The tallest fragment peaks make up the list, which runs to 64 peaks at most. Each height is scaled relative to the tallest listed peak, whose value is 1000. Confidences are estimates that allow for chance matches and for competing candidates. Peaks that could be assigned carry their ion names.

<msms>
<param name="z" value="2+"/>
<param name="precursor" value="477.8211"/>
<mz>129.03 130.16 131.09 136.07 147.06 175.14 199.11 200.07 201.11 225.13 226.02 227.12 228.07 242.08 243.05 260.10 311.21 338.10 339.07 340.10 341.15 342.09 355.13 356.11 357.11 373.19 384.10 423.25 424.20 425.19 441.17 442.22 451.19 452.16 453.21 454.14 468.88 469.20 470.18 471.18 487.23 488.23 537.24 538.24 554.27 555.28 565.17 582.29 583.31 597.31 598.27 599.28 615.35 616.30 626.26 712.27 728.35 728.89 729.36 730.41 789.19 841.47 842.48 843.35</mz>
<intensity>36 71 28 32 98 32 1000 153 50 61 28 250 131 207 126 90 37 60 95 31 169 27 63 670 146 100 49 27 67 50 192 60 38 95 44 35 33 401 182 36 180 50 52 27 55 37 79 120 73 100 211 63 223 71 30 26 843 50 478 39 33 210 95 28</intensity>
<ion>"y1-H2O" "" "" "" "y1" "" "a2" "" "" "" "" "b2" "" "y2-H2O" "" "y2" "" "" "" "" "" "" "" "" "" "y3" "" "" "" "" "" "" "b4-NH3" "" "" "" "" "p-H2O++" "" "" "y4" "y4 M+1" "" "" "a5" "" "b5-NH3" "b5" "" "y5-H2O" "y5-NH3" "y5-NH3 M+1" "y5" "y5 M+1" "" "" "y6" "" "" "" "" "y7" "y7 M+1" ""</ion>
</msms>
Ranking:
1. IIIQNLIK (0.99)
PTMs: none | Chemical formula: C45H83N11O11 | Monoisotopic mass: 953.6274 Da | Precursor mass error: +0.3 ppm | Matched intensity: 55% | Backbone bonds with an ion: 7 of 7 | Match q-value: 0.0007 | Source protein: Glycine betaine/L-proline ABC transporter, ATPase subunit (Tery_4109, Q10XA7) | Measured neutral mass: 953.628 Da | Residues the ladder does not order: none

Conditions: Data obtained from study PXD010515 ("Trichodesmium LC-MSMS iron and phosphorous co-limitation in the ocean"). Sample from Trichodesmium erythraeum IMS101. Digestion enzyme: trypsin. The instrument in this experiment was Orbitrap Fusion. MS2 resolution: low (0.5 m/z tolerance).